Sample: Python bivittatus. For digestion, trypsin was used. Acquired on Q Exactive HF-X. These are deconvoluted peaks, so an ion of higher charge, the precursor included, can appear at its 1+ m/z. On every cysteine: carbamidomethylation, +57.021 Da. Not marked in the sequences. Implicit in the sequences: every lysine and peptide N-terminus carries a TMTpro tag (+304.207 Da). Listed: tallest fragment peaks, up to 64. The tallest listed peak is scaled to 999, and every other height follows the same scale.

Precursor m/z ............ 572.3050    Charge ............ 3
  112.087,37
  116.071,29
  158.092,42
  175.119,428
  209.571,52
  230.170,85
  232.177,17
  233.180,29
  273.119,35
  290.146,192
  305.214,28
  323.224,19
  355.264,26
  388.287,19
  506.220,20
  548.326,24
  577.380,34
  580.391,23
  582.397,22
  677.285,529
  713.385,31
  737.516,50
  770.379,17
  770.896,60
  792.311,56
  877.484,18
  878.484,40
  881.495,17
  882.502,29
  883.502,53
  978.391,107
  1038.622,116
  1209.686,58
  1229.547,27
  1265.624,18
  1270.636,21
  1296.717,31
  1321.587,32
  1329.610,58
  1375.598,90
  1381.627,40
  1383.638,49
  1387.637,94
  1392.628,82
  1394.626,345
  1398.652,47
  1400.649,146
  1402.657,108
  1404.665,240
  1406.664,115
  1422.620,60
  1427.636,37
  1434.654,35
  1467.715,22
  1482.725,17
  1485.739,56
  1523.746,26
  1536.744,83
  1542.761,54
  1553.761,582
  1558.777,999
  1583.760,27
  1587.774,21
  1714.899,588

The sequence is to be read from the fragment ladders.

The precursor is at m/z 572.3050, its charge is 3+, and its neutral mass is 1713.893 Da.

y series from the C-terminal end, starting value H2O + H+ (19.018):
y1 175.119: +156.101 = R
y2 290.146: +115.027 = D
y4 506.220: +216.074 = possibly D + T, or E + S (order not shown)
y6 677.285: +171.065 = possibly G + N (order not shown)
y7 792.311: +115.026 = D
y8 978.391: +186.080 = W
From: last y ion; to: whole peptide (MH+); difference: 736.51 = K(+304.21) with the terminal +304.21

b series, N-terminal residue first, counted from a proton (1.007):
b1 737.516: +736.509 = K(+304.21) with the terminal +304.21
b3 1038.622: +301.106 = possibly D + W (order not shown)
b5 1209.686: +171.064 = possibly G + N (order not shown)
b6 1296.717: +87.031 = S
Step from the final b ion to the whole peptide (MH+ - H2O): 400.17 = a gap, not read here

b 1296.717 plus y 290.146 differs from the neutral mass plus two protons by 129.04 = E

Putting the steps together: KWD<171.064>SEDR. This is not a full sequence.

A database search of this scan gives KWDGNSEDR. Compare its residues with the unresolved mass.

GN accounts for the 171.064 gap (calc. 171.064).
Its calculated mass is 1713.893 Da, and the precursor gives 1713.893.

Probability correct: 99%
Peak identities: imm(R-NH3) (112.087); y1-NH3 (158.092); y1 (175.119); y2-NH3 (273.119); y2 (290.146); tag ion (305.214); y4 (506.220); b4^2 (548.326); y6 (677.285); b7^2 (713.385); b1 (737.516); b8^2 (770.896); y7 (792.311); y8 (978.391); b3 (1038.622); b5 (1209.686); b6 (1296.717); precursor (1714.899)